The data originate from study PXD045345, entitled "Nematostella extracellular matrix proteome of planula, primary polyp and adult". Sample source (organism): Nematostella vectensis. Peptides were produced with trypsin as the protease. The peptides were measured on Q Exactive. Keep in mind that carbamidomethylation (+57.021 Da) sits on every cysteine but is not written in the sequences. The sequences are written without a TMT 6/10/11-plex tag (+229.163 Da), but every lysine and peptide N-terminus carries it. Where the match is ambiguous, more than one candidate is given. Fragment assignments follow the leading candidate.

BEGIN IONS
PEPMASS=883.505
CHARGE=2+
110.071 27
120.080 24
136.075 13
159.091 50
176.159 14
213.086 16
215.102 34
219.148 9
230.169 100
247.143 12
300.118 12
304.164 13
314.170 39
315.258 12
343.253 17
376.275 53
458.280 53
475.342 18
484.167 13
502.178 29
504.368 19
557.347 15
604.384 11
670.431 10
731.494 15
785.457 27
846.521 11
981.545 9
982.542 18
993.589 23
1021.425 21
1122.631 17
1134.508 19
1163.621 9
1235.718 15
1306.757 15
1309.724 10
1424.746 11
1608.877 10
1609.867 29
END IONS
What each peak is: 376.275 (y1 +K), 475.342 (y2 +V), 604.384 (y3 +E), 981.545 (y6 +TFE), 343.253 (b1 +L), 458.280 (b2 +D), 557.347 (b3 +V), 670.431 (b4 +L), 785.457 (b5 +D), 315.258 (a1), 120.080 (imm F), 230.169 (tag ion)
Sequence: LDVLDTFEEVK
Match confidence: high, 99%
PTMs: only the fixed ones | Elemental formula: C75[13C]8H134N14[15N]2O25 | Monoisotopic mass: 1764.9915 Da | Bond coverage: 8 of 10 | Measured neutral mass: 1764.995 Da